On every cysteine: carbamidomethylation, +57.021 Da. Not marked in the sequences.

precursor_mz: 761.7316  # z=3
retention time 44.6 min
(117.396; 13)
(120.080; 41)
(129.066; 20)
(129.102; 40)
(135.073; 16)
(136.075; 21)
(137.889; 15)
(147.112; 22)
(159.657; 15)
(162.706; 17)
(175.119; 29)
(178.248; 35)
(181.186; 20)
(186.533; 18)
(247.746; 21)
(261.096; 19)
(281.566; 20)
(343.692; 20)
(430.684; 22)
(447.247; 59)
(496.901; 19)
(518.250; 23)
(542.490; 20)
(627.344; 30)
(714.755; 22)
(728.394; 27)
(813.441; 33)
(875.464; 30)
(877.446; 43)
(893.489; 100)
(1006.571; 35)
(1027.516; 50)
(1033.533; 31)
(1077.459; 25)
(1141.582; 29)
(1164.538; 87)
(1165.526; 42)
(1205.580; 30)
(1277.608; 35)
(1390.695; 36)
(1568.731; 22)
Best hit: LRELDTFCEILPYNKFPK (probable, 90%)
Elemental formula: C106H163N25O29S
Calculated mass: 2282.1769 Da
Precursor mass error: -1.7 ppm
Cleavages seen: 8 of 17
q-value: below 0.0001
Source protein: GMP synthase [glutamine-hydrolyzing] (guaA, A0A2D3LLC2)
Protein positions: 21-38
Explained peaks: 120.080 -> imm. F; 129.102 -> y1-H2O; 136.075 -> imm. Y; 147.112 -> y1; 447.247 -> y7^2+; 518.250 -> b8^2+; 627.344 -> b5; 728.394 -> b6; 875.464 -> b7; 877.446 -> y14-H2O^2+; 893.489 -> y7; 1006.571 -> y8; 1164.538 -> b9; 1277.608 -> b10; 1390.695 -> b11

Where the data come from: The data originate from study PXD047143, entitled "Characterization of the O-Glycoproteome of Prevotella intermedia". The sample was prepared from Prevotella intermedia ATCC 25611 = DSM 20706. Sample details: strain: ATCC 25611. Enzymatic digestion was performed using trypsin. Instrument = Orbitrap Fusion Lumos.